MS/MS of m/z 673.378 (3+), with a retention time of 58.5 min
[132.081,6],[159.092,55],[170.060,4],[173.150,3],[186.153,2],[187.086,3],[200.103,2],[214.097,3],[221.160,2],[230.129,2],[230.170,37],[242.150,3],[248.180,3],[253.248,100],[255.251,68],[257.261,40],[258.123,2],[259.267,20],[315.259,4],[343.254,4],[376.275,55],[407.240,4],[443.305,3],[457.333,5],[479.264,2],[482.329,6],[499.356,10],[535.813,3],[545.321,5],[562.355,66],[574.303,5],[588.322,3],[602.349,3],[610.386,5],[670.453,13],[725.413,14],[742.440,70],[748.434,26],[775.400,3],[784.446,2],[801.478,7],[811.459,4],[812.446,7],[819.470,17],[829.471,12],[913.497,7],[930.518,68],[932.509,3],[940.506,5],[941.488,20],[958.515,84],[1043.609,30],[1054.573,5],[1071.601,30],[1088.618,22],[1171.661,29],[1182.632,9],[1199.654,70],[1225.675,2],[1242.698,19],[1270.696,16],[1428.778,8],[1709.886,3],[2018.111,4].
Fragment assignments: 376.275 [y(1) +K[TMT6plex]], 562.355 [y(2) +W], 748.434 [y(3) +W], 819.470 [y(4) +A], 343.254 [b(1) +[TMT6plex]-L], 499.356 [b(2) +R], 742.440 [b(4) +QD], 829.471 [b(5) +S], 958.515 [b(6) +E], 1071.601 [b(7) +L], 1199.654 [b(8) +Q], 1270.696 [b(9) +A], 482.329 [b(2)-NH3], 610.386 [b(3)-NH3], 725.413 [b(4)-NH3], 811.459 [b(5)-H2O], 812.446 [b(5)-NH3], 940.506 [b(6)-H2O], 941.488 [b(6)-NH3], 1054.573 [b(7)-NH3], 1182.632 [b(8)-NH3], 315.259 [a(1)], 801.478 [a(5)], 930.518 [a(6)], 1043.609 [a(7)], 1171.661 [a(8)], 1242.698 [a(9)], 2018.111 [p], 200.103 [internal QA], 230.129 [internal AW-CO], 242.150 [internal LQ], 258.123 [internal AW], 159.092 [immonium W], 230.170 [intact tag]
Sequence: [TMT6plex]-LRQDSELQAWWK[TMT6plex] (secure)
Mods: a TMT 6/10/11-plex tag on the N-terminus and a TMT 6/10/11-plex tag on K12; Elemental formula: C87[13C]8H146N22[15N]2O24; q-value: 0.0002; Neutral mass: 2017.112 Da

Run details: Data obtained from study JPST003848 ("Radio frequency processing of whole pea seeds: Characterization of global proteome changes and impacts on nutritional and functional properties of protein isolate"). Species sampled: Lathyrus oleraceus subsp. oleraceus. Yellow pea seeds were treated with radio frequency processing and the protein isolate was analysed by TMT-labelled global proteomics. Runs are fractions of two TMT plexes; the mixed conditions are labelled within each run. Sample details: material: seed protein isolate. Protease: trypsin. Data were collected on Q Exactive.